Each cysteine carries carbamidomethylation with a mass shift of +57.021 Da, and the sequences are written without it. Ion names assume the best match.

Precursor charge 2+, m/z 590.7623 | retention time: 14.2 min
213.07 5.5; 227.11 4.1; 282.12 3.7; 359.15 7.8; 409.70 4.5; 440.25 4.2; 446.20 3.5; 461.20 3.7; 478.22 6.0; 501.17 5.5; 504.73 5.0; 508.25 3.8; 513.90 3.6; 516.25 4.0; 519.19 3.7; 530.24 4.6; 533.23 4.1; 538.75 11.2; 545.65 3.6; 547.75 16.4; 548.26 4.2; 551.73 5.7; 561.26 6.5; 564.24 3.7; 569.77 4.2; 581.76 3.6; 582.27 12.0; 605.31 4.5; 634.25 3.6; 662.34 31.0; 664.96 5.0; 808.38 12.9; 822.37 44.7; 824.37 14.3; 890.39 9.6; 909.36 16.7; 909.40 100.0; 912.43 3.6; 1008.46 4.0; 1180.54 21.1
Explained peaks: 605.31: y5, 662.34: y6, 822.37: y7, 909.40: y8, 1008.46: y9, 504.73: y9^2+, 359.15: b4, 446.20: y8-18^2+, 501.17: b5-18, 581.76: precursor-18^2+
ID: N(+0.98)GVSCGSIEEK, 98%
Mods: deamidation on N1
Chemical formula: C46H77N13O21S
Theoretical neutral mass: 1179.5078 Da
Precursor mass error: +1.9 ppm
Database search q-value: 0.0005
Protein: 3-methylmercaptopropionyl-CoA dehydrogenase (BruAb2_0437, Q578S3)
Taxon: Brucella abortus

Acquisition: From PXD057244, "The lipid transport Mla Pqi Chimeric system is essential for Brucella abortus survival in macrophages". Origin (species): Brucella abortus. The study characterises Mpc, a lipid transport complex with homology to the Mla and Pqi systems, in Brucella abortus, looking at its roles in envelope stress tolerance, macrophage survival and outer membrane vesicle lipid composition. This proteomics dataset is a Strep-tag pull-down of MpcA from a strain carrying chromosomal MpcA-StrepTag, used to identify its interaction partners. Digested with trypsin. The mass spectrometer used for acquisition was timsTOF Pro.